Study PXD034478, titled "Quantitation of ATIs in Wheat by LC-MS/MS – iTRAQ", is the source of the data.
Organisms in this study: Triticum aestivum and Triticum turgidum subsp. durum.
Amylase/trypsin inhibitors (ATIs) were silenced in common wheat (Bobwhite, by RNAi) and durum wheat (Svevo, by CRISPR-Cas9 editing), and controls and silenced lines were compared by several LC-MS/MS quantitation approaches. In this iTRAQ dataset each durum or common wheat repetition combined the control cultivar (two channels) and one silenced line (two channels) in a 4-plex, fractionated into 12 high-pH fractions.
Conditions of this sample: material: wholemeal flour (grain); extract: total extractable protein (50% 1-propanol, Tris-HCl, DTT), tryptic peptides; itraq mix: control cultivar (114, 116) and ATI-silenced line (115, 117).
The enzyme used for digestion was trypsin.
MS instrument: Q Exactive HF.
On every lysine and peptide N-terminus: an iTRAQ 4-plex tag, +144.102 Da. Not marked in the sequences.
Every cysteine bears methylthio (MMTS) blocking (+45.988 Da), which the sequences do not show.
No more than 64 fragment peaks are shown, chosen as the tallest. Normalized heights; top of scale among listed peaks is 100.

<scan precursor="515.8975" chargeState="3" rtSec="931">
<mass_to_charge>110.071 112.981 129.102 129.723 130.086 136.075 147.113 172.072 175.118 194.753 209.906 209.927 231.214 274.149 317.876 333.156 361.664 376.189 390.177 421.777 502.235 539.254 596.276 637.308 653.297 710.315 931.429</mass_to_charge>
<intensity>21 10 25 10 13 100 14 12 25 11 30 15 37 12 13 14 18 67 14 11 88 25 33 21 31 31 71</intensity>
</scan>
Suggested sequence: EGGGGYGGGGGGYGGSR
Conf.: high
Modified residues: only the fixed ones
Precursor mass error: -1.2 ppm
Intensity explained: 55%
Cleavages seen: 8 of 16
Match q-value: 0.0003
Taxon: Triticum turgidum
Stretches of unproven order: Y6-G9, G14-S16
Explained peaks:
136.075	Y immonium
172.072	internal-GGG
175.118	y1
274.149	b1
376.189	y4
502.235	b5
539.254	y5
596.276	y6
653.297	y7
710.315	y8